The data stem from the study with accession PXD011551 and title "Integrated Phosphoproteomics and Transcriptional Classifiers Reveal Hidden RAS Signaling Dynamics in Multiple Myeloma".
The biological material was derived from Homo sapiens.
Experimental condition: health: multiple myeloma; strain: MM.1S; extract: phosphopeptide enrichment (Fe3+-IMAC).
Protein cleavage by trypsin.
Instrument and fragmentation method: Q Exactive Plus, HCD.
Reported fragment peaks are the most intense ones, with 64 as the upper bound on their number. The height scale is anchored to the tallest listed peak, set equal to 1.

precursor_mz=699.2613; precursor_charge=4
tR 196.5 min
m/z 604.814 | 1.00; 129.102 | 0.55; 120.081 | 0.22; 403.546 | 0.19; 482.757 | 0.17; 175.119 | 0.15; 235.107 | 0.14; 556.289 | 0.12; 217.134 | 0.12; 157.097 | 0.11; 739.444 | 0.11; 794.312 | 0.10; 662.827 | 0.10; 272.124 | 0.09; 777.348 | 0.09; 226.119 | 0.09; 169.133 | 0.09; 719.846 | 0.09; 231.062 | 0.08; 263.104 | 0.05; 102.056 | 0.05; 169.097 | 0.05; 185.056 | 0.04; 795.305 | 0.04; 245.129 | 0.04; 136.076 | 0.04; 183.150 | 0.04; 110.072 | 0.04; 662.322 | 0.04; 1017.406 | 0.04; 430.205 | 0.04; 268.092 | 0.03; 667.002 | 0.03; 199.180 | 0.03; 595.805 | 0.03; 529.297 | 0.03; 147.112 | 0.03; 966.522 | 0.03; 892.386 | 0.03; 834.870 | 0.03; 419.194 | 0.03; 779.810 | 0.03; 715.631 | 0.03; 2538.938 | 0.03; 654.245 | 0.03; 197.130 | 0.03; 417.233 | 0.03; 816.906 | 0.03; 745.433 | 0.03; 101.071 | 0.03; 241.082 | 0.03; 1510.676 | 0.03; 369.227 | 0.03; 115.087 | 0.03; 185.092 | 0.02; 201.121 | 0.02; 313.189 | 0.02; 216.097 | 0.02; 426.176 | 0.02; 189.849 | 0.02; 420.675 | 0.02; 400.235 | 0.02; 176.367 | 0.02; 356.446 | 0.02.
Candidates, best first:
#1 GVDFES(+79.97)S(+79.97)EDDDDDPFMNTSSLRR (prob. 99%)
Modifications: phosphorylation on S6 and phosphorylation on S7 | Formula: C107H162N30O52P2S | Calculated mass: 2793.0150 Da | Mass error: +0.4 ppm | Bonds covered: 13 of 22 | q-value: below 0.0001 | Precursor neutral mass: 2793.016 Da
Explained peaks:
102.056 → Imm-E
120.081 → Imm-F
129.102 → a2
157.097 → b2
175.119 → y1
216.097 → NT internal
217.134 → PF-CO internal
231.062 → DD internal
235.107 → DF-CO internal
245.129 → PF internal
263.104 → DF internal
272.124 → b3
403.546 → y10^3
417.233 → y7^2
419.194 → b4
482.757 → y8^2
556.289 → y9^2
595.805 → y10-H2O^2
604.814 → y10^2
662.322 → y11^2
719.846 → y12^2
777.348 → y13^2
834.870 → y14^2
892.386 → y15^2